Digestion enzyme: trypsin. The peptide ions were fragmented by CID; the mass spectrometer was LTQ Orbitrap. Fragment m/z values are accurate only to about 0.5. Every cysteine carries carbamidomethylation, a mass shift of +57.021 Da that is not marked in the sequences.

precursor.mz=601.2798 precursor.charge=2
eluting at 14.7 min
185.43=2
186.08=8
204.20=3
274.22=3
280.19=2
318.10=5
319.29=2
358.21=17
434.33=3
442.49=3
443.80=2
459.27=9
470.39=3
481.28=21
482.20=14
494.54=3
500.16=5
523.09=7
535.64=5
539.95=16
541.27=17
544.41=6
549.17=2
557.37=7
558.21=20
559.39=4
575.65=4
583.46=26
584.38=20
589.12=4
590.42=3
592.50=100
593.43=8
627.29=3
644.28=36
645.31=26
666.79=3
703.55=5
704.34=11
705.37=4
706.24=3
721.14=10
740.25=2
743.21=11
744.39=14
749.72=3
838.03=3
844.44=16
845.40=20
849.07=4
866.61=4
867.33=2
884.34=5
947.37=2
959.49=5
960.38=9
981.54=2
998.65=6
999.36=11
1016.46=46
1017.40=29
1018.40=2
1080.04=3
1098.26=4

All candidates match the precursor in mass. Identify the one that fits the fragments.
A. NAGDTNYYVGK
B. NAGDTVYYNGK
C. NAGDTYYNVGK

Answer: B

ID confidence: secure, 99%
Fragment annotation: 204.20 [y2], 318.10 [y3], 481.28 [y4], 644.28 [y5], 844.44 [y7], 959.49 [y8], 1016.46 [y9], 544.41 [y10++], 358.21 [b4], 459.27 [b5], 558.21 [b6], 884.34 [b8], 627.29 [y5-NH3], 999.36 [y9-NH3], 541.27 [b6-NH3], 704.34 [b7-NH3], 867.33 [b8-NH3], 592.50 [p-H2O++], 559.39 [b6 M+1], 705.37 [b7-NH3 M+1], 1017.40 [y9 M+1]